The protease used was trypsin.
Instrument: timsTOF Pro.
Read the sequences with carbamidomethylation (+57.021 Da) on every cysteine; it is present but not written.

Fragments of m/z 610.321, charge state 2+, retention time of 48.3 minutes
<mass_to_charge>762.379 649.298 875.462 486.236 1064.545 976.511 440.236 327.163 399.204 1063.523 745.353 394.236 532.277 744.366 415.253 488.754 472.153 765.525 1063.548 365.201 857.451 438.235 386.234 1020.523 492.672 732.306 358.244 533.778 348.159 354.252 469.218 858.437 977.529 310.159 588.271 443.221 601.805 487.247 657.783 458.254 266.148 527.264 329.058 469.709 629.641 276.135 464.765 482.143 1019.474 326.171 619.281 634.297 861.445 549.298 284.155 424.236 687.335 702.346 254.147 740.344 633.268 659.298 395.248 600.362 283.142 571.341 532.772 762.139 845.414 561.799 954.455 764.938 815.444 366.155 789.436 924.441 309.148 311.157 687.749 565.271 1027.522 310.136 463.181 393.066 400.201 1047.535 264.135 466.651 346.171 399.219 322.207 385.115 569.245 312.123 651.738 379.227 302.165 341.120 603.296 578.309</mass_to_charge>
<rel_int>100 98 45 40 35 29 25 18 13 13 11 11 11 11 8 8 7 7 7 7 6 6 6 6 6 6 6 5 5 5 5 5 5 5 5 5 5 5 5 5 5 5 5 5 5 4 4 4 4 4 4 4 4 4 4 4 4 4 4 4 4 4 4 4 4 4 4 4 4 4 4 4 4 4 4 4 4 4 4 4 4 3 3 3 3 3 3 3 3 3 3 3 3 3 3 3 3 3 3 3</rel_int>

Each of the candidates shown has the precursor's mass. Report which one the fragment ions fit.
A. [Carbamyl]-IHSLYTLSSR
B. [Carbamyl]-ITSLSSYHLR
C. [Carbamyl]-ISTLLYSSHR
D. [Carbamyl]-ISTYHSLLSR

(C)
b and y ions matched: 2 for A, 6 for B, 11 for C and 6 for D.

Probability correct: 90%
Peak annotations:
762.379 y6
649.298 y5
875.462 y7
486.236 y4
976.511 y8
327.163 b3-18
399.204 y3
745.353 y6-17
532.277 y9^2+
744.366 y6-18
415.253 internal STLL
488.754 y8^2+
1063.548 y9
857.451 y7-18
438.235 y7^2+
858.437 y7-17
601.805 prec-17^2+
458.254 b4
284.155 internal STL-18
571.341 b5
1027.522 b9-18
302.165 internal STL